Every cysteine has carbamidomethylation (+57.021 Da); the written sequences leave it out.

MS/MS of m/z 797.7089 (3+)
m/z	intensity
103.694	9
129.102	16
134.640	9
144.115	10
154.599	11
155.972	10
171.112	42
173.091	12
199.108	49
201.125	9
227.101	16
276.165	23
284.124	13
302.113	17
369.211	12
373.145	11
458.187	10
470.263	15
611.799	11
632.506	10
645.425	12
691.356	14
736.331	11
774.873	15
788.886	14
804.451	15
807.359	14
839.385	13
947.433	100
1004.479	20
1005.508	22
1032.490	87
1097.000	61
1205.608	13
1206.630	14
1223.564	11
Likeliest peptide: TPEGISEEQRSQELAAMEETR
Posterior probability: 0.90
Modified residues: none
Elemental formula: C96H159N29O40S
Error: +1.2 ppm
Intensity explained: 59%
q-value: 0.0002
Source protein: Pleckstrin homology-like domain family B member 2 (PHLDB2, Q86SQ0)
Residues: 574-594
Protein's organism: Homo sapiens
Precursor neutral mass: 2390.105 Da
Ion assignments: a2 171.112, b2 199.108, internal PE 227.101, y2 276.165, internal PEG 284.124, y6 736.331, y13++ 774.873, y7 807.359, y14++ 839.385, y16++ 947.433, y18++ 1032.490, y19++ 1097.000

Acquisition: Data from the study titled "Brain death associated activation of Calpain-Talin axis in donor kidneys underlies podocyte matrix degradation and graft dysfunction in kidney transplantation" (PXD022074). The biological material was derived from Homo sapiens. Experimental condition: run type: fraction series; material: kidney cortex biopsy, pooled; fraction: gel slice 06. The enzyme used for digestion was trypsin. The data come from Q Exactive HF.